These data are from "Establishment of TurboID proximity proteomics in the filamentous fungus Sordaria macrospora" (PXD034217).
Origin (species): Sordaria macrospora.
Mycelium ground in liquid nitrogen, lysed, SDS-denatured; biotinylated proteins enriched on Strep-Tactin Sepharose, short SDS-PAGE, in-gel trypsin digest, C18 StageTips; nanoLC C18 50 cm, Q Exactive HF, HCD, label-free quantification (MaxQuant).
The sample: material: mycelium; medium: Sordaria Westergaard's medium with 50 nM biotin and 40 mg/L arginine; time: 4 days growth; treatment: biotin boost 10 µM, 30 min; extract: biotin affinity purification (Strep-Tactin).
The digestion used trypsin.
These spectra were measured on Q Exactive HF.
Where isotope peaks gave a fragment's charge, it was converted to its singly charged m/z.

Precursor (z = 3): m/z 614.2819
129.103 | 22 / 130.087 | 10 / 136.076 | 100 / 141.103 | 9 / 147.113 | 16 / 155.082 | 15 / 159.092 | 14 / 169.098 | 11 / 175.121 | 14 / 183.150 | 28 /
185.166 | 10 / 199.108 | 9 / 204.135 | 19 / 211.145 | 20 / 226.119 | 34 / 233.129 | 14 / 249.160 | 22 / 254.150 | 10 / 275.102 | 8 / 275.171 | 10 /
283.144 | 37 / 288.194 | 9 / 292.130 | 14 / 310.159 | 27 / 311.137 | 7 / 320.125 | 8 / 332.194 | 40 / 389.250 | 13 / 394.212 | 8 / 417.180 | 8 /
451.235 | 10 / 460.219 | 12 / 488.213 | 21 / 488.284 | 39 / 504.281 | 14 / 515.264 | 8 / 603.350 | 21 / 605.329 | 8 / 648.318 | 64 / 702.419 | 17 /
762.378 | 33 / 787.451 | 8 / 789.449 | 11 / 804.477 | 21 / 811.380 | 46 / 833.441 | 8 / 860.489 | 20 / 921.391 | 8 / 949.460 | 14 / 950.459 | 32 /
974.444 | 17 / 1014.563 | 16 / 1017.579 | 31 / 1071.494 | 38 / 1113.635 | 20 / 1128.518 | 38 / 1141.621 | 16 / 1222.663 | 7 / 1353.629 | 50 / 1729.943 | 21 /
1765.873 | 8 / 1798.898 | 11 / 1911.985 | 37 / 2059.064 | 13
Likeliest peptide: N(deam)GFPAPQGPYYC(cam)GVGAGK
Assignment confidence: good
Molecular formula: C83H117N21O25S
Precursor mass error: -0.6 ppm
Explained intensity: 53%
Backbone bonds with an ion: 13 of 17
Protein: Glutamine synthetase (SMACR_06609, A0A8S8ZPY6)
Protein positions: 153-170
Fragment assignments: 129.103 y1-H2O | 130.087 y1-NH3 | 136.076 immonium Y | 141.103 int. PA-CO | 147.113 y1 | 155.082 int. GP | 169.098 int. PA | 204.135 y2 | 226.119 int. PQ | 275.171 y3 | 283.144 int. PQG | 292.130 a3 | 320.125 b3 | 332.194 y4 | 394.212 int. PAPQ | 417.180 b4 | 451.235 int. PAPQG | 460.219 a5 | 488.213 b5 | 488.284 y6 | 648.318 y7 | 811.380 y8 | 974.444 y9 | 1071.494 y10 | 1128.518 y11 | 1353.629 y13